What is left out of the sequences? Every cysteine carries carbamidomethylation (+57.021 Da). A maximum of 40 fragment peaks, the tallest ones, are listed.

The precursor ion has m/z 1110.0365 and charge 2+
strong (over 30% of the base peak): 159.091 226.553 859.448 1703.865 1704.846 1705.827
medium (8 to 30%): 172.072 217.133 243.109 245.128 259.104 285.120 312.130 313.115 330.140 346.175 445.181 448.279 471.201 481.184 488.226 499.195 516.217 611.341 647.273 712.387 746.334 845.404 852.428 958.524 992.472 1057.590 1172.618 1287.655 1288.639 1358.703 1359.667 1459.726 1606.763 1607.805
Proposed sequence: WSNGAPFTADDVVFTYTTVK
Confidence in the match: near certain
Also possible: none close
Modified residues: none; Elemental formula: C103H147N23O32; Backbone bonds with an ion: 12 of 19; Taxon: Fervidobacterium changbaicum; Neutral mass: 2218.058 Da; Residues the ladder does not order: W1-G4, P6-F7, T17-K20
Peak labels: 448.279 y4 | 611.341 y5 | 712.387 y6 | 859.448 y7 | 958.524 y8 | 1057.590 y9 | 1172.618 y10 | 1287.655 y11 | 1358.703 y12 | 1459.726 y13 | 1703.865 y15 | 852.428 y15++ | 445.181 b4 | 516.217 b5 | 499.195 b5-NH3 | 488.226 a5 | 172.072 int NG | 217.133 int PF-CO | 243.109 int NGA | 245.128 int PF | 259.104 int SNG | 330.140 int SNGA | 346.175 int PFT | 159.091 Imm-W

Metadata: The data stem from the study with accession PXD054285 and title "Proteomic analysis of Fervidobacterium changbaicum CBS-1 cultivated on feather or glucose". The sample was prepared from Fervidobacterium changbaicum. Recorded for this sample: strain: CBS-1; genome: CP026721. Enzyme: trypsin. Acquisition instrument: Orbitrap Exploris 480.